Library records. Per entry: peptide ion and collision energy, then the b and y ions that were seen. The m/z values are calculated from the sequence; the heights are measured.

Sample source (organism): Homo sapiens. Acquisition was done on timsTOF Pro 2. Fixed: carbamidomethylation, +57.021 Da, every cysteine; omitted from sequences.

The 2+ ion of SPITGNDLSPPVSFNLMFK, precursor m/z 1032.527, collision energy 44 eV
- 294.18 (250) y2;
- 298.18 (386) b3;
- 399.22 (125) b4;
- 425.22 (670) y3;
- 456.25 (681) b5;
- 570.29 (261) b6;
- 652.35 (227) y5;
- 685.32 (670) b7;
- 798.40 (545) b8;
- 799.42 (477) y6;
- 885.43 (261) b9;
- 886.45 (295) y7;
- 1082.57 (738) y9;
- 1178.61 (125) b12;
- 1179.62 (999) y10;
- 1265.64 (136) b13;
- 1266.66 (375) y11;
- 1379.74 (125) y12;
- 1608.81 (375) y14;
- 1665.83 (125) y15

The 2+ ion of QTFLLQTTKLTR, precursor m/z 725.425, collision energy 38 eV
- 377.18 (466) b3;
- 389.25 (244) y3;
- 490.27 (655) b4;
- 517.35 (999) y4;
- 603.35 (133) b5;
- 618.39 (278) y5;
- 719.44 (899) y6;
- 847.50 (877) y7;
- 960.58 (910) y8;
- 1061.60 (111) b9;
- 1073.67 (577) y9;
- 1174.68 (710) b10;
- 1220.74 (244) y10;
- 1321.78 (444) y11

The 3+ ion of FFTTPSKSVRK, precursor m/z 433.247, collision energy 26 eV
- 295.14 (234) b2;
- 352.72 (234) y6++;
- 401.25 (999) y7++;
- 405.21 (165) b7++;
- 451.77 (152) y8++;
- 489.31 (599) y4;
- 502.30 (599) y9++;
- 575.83 (503) y10++;
- 617.41 (372) y5;
- 704.44 (338) y6;
- 801.49 (475) y7;
- 902.54 (186) y8

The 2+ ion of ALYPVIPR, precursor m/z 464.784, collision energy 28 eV
- 272.17 (292) y2;
- 385.26 (286) y3;
- 484.32 (426) y4;
- 581.38 (999) y5;
- 744.44 (457) y6;
- 754.45 (85) b7

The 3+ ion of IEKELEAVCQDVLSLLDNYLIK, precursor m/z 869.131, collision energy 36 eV
- 373.28 (89) y3;
- 407.22 (464) b7++;
- 496.29 (410) y8++;
- 536.34 (268) y4;
- 596.35 (339) y10++;
- 600.80 (562) b10++;
- 650.39 (571) y5;
- 658.31 (500) b11++;
- 707.85 (214) b12++;
- 742.40 (116) b6;
- 765.41 (89) y6;
- 767.43 (89) y13++;
- 847.45 (268) y14++;
- 864.45 (205) b15++;
- 878.50 (660) y7;
- 912.50 (999) b8;
- 991.58 (428) y8;
- 1072.53 (250) b9;
- 1078.61 (437) y9;
- 1118.08 (321) y19++;
- 1191.70 (223) y10;
- 1200.59 (98) b10;
- 1315.62 (214) b11;
- 1414.69 (196) b12

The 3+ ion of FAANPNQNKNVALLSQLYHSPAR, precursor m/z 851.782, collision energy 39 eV
- 290.15 (118) b3;
- 343.21 (376) y3;
- 365.69 (447) y6++;
- 404.19 (129) b4;
- 422.23 (482) y7++;
- 430.24 (118) y4;
- 529.77 (717) y9++;
- 550.27 (153) b10++;
- 567.30 (552) y5;
- 586.31 (141) y10++;
- 615.29 (482) b6;
- 635.32 (317) b12++;
- 678.38 (129) y12++;
- 691.86 (764) b13++;
- 730.36 (999) y6;
- 748.40 (635) b14++;
- 784.93 (118) y14++;
- 843.45 (153) y7;
- 848.98 (282) y15++;
- 855.95 (388) b16++;
- 857.39 (118) b8;
- 971.51 (517) y8;
- 985.48 (118) b9;
- 994.02 (364) b18++;
- 1058.54 (611) y9;
- 1075.58 (729) y19++;
- 1132.60 (447) y20++;
- 1168.12 (364) y21++;
- 1171.62 (235) y10;
- 1190.11 (517) b22++;
- 1355.74 (118) y12;
- 1382.72 (494) b13

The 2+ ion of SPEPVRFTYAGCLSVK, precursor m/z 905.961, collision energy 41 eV
- 246.18 (446) y2;
- 314.13 (428) b3;
- 333.21 (856) y3;
- 446.30 (178) y4;
- 606.33 (482) y5;
- 663.35 (714) y6;
- 666.36 (392) b6;
- 897.45 (553) y8;
- 914.47 (999) b8;
- 1145.57 (178) y10;
- 1148.57 (500) b10;
- 1205.59 (785) b11;
- 1301.67 (178) y11;
- 1478.71 (678) b13

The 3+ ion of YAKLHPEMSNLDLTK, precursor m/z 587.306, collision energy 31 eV
- 235.11 (464) b2;
- 361.24 (731) y3;
- 420.22 (178) b7++;
- 476.27 (910) y4;
- 476.29 (660) b4;
- 574.29 (892) y10++;
- 586.28 (214) b10++;
- 589.36 (535) y5;
- 613.35 (642) b5;
- 642.82 (446) b11++;
- 700.34 (446) b12++;
- 790.43 (731) y7;
- 798.92 (999) y14++;
- 807.40 (820) b14++;
- 839.44 (357) b7;
- 921.47 (535) y8;
- 1050.51 (767) y9;
- 1147.57 (749) y10;
- 1284.64 (196) b11

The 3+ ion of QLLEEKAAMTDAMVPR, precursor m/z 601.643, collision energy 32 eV
- 272.17 (865) y2;
- 371.24 (651) y3;
- 406.73 (500) b7++;
- 502.28 (437) y4;
- 573.32 (508) y5;
- 595.80 (214) y11++;
- 660.33 (223) y12++;
- 688.34 (767) y6;
- 724.85 (330) y13++;
- 741.41 (89) b6;
- 781.39 (250) y14++;
- 789.39 (250) y7;
- 812.45 (401) b7;
- 837.93 (98) y15++;
- 883.49 (330) b8;
- 920.43 (999) y8;
- 991.47 (348) y9;
- 1062.51 (321) y10;
- 1190.60 (330) y11

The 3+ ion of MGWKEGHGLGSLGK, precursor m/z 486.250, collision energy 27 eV
- 375.15 (235) b3;
- 404.25 (81) y4;
- 413.23 (367) y9++;
- 442.20 (999) b8++;
- 461.27 (316) y5;
- 477.75 (566) y10++;
- 527.25 (404) b10++;
- 541.80 (448) y11++;
- 574.36 (162) y6;
- 631.38 (382) y7;
- 663.35 (154) y13++;
- 768.44 (81) y8;
- 825.46 (73) y9;
- 954.50 (176) y10

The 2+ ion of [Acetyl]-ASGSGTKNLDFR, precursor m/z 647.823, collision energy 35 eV
- 258.11 (174) b3;
- 322.19 (999) y2;
- 345.14 (504) b4;
- 437.21 (151) y3;
- 503.21 (165) b6;
- 550.30 (229) y4;
- 631.30 (50) b7;
- 664.34 (367) y5;
- 745.35 (174) b8;
- 792.44 (192) y6;
- 858.43 (192) b9;
- 893.48 (151) y7;
- 950.51 (115) y8;
- 973.46 (151) b10;
- 1037.54 (46) y9;
- 1094.56 (202) y10;
- 1181.59 (142) y11

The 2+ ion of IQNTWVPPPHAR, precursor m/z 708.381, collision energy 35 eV
- 242.15 (576) b2;
- 356.19 (999) b3;
- 383.21 (294) y3;
- 457.24 (623) b4;
- 643.32 (846) b5;
- 674.37 (540) y6;
- 742.39 (282) b6;
- 1033.55 (270) b9;
- 1060.57 (517) y9;
- 1170.61 (282) b10;
- 1174.61 (564) y10;
- 1302.67 (247) y11

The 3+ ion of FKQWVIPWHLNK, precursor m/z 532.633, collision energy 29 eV
- 276.17 (442) b2;
- 374.24 (500) y3;
- 397.72 (999) y6++;
- 404.23 (653) b3;
- 511.30 (423) y4;
- 590.31 (557) b4;
- 596.83 (423) y9++;
- 689.38 (567) b5;
- 697.38 (605) y5;
- 794.43 (471) y6;
- 907.51 (144) y7;
- 1006.58 (115) y8;
- 1192.66 (240) y9

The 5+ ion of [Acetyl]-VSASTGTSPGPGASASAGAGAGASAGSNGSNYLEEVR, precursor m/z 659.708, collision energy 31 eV
- 300.16 (736) b3;
- 387.19 (999) b4;
- 545.26 (776) b6;
- 634.30 (329) y11++;
- 777.36 (723) y15++;
- 887.41 (959) b10;
- 905.42 (618) y19++;
- 969.45 (263) y21++;
- 1127.52 (131) y25++